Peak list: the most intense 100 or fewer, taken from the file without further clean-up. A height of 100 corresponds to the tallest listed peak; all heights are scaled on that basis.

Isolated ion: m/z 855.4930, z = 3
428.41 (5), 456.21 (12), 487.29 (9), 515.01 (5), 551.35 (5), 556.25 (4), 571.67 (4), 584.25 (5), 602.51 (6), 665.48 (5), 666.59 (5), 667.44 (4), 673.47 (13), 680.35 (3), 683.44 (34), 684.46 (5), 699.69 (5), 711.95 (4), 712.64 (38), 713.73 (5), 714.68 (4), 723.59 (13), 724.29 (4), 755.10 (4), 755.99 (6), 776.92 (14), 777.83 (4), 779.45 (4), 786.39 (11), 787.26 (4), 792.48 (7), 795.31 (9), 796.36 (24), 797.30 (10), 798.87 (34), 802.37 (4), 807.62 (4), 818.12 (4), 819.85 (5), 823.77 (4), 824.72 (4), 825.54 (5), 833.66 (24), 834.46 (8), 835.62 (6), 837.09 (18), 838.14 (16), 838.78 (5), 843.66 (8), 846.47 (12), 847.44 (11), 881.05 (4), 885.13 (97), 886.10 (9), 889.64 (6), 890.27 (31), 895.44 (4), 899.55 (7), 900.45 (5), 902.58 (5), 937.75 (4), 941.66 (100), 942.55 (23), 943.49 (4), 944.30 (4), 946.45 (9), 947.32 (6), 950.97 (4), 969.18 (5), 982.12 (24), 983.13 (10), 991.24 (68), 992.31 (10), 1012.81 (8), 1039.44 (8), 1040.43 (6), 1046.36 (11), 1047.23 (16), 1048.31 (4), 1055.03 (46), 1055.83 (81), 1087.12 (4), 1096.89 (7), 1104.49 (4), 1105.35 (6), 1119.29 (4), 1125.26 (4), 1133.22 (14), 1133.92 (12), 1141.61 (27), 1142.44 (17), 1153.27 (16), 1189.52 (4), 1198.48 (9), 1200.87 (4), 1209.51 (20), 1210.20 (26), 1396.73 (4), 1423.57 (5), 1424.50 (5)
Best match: unassigned
Neutral mass: 2563.457 Da

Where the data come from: Sampled organism(s): Homo sapiens. Recorded for this sample: strain: HEK293; material: cells; genotype: overexpression of FLAG-ANKRD55 isoform 001; extract: total protein extract, FLAG immunoprecipitate; method: nanoLC-MS/MS, LTQ Orbitrap XL, DDA CID. The protein sample was treated with trypsin for digestion. The fragmentation method was CID. The fragment scans are low resolution (about ±0.5 m/z).